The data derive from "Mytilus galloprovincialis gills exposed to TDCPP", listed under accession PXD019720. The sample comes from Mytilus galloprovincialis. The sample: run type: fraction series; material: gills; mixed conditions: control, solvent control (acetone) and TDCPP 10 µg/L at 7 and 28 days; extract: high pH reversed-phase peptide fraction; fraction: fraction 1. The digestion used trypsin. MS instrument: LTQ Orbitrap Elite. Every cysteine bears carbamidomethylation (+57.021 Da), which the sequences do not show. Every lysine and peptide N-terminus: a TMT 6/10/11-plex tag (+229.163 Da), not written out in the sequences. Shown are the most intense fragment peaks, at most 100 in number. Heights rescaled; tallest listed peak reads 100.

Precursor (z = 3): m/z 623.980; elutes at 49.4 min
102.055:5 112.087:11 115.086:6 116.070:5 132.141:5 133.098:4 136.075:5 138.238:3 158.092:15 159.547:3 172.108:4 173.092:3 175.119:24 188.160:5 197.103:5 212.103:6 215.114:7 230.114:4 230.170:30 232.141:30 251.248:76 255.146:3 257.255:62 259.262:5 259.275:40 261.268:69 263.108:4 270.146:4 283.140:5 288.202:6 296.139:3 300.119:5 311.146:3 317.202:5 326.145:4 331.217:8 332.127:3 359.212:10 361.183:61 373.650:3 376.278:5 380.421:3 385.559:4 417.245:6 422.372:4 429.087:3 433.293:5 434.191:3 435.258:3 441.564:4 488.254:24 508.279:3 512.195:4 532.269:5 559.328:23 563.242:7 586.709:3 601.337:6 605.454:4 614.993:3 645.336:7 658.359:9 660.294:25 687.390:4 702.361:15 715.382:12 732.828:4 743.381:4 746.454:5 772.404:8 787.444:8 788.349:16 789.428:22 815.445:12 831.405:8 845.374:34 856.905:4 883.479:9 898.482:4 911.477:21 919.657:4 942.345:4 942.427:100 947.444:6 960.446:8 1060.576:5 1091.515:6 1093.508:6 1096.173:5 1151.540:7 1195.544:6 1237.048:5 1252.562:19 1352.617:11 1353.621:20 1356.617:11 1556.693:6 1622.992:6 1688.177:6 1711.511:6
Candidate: EELGGGRPGGAPSDEGR
P(correct): 99%
Also possible: nothing close
Mods: only the fixed ones
Elemental formula: C73[13C]4H125N24[15N]O29
Intensity explained: 44%
Bond coverage: 14 of 16
Species: Mytilus galloprovincialis
Stretches of unproven order: G10-A11, S13-D14
Ions assigned: 102.055 is imm(E), 112.087 is imm(R-NH3), 158.092 is y1-NH3, 175.119 is y1, 212.103 is internal PGG, 215.114 is y2-NH3, 230.170 is cleaved tag, 232.141 is y2, 283.140 is internal PGGA, 300.119 is internal PSD, 331.217 is a1, 359.212 is b1, 361.183 is y3, 488.254 is b2, 563.242 is y5, 601.337 is b3, 645.336 is b12-H2O 2+, 658.359 is b4, 660.294 is y6, 687.390 is a5, 715.382 is b5, 772.404 is b6, 788.349 is y8, 845.374 is y9, 911.477 is b7-NH3, 942.427 is y10, 1195.544 is y13-NH3, 1252.562 is y14-NH3